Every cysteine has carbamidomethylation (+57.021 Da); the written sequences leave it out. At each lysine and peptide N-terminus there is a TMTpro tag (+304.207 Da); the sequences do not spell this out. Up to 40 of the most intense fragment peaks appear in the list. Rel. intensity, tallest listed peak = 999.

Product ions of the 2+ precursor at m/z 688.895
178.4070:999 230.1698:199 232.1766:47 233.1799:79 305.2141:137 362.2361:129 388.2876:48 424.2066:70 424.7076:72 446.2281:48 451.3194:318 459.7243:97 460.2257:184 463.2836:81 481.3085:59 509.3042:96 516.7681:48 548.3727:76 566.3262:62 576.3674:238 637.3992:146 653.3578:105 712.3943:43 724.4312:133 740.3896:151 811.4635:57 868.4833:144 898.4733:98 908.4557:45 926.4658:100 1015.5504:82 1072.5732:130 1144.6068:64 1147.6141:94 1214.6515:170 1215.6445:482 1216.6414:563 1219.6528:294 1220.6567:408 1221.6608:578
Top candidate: GFGSSWK (99%)
Elemental formula: C52[13C]14H99N11[15N]4O16
Theoretical neutral mass: 1375.7745 Da
Matched intensity: 27%
Bonds covered: 6 of 6
Stretches of unproven order: none
Marked peaks: intact tag (305.21) | b1 (362.24) | y1 (451.32) | a2 (481.31) | b2 (509.30) | b3 (566.33) | y2 (637.40) | b4 (653.36) | a5 (712.39) | y3 (724.43) | b5 (740.39) | y4 (811.46) | y5 (868.48) | a6 (898.47) | b6-H2O (908.46) | b6 (926.47) | y6 (1015.55)

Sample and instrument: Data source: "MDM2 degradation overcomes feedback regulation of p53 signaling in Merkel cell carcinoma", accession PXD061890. Source organism: Homo sapiens. Enzyme: trypsin. The spectra come from Orbitrap Fusion Lumos, and fragmentation was by HCD.